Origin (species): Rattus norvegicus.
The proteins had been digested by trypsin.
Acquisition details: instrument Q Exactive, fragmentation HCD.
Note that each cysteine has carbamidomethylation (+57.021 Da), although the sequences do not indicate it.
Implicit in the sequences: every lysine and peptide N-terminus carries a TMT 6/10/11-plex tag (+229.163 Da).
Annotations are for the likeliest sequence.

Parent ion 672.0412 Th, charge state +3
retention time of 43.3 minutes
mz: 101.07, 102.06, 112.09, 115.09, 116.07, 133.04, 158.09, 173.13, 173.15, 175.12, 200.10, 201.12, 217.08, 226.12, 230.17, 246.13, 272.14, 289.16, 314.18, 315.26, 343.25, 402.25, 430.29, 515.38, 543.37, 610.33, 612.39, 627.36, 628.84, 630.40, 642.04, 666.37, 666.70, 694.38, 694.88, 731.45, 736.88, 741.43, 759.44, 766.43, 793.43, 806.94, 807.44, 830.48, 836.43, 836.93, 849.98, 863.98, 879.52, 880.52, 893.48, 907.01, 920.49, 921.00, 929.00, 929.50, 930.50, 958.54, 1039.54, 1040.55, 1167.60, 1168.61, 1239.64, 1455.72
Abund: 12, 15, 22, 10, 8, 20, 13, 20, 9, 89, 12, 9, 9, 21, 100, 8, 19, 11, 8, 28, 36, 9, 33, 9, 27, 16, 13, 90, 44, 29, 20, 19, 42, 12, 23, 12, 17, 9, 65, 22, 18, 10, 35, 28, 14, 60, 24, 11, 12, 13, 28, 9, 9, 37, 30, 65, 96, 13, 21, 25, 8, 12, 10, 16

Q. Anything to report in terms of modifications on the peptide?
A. None to report.

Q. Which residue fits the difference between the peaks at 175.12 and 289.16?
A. The peaks are 114.04 apart, matching asparagine (N) with residue mass 114.04.

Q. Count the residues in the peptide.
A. The peptide is 15 residues long.

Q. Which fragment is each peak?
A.
- 175.12: y1 +R
- 289.16: y2 +N
- 402.25: y3 +I
- 627.36: y5 +PQ
- 314.18: y5 2+
- 836.43: y14 2+
- 343.25: b1 +L
- 430.29: b2 +S
- 543.37: b3 +I
- 630.40: b4 +S
- 759.44: b5 +E
- 830.48: b6 +A
- 958.54: b7 +Q
- 694.38: b10 2+ +CLR
- 806.94: b12 2+ +PQ
- 158.09: y1-NH3
- 272.14: y2-NH3
- 610.33: y5-NH3
- 766.43: y6-NH3
- 879.52: y7-NH3
- 1039.54: y8-NH3
- 1167.60: y9-NH3
- 612.39: b4-H2O
- 741.43: b5-H2O
- 315.26: a1
- 515.38: a3
- 731.45: a5
- 666.37: precursor-NH3 3+
- 173.13: SI-CO internal
- 200.10: AQ internal
- 201.12: SI internal
- 217.08: SE internal
- 226.12: PQ internal
- 101.07: immonium Q
- 102.06: immonium E
- 112.09: immonium R-NH3
- 133.04: immonium C(cam)
- 230.17: cleaved tag
- 666.70: precursor-NH3 3+ M+1
- 880.52: y7-NH3 M+1
- 1040.55: y8-NH3 M+1

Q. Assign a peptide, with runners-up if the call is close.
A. LSISEAQCLRPQINR
Probability correct: 99%
Next best: -

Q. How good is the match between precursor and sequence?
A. The error is +1.3 ppm, given a calculated m/z of 672.0404.

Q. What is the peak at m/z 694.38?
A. The ion b10 2+ gives the peak at m/z 694.38; it corresponds to the first 10 residues (LSISEAQCLR), charge 2+.

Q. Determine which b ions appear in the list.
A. b1, b2, b3, b4, b5, b6, b7, b10 and b12.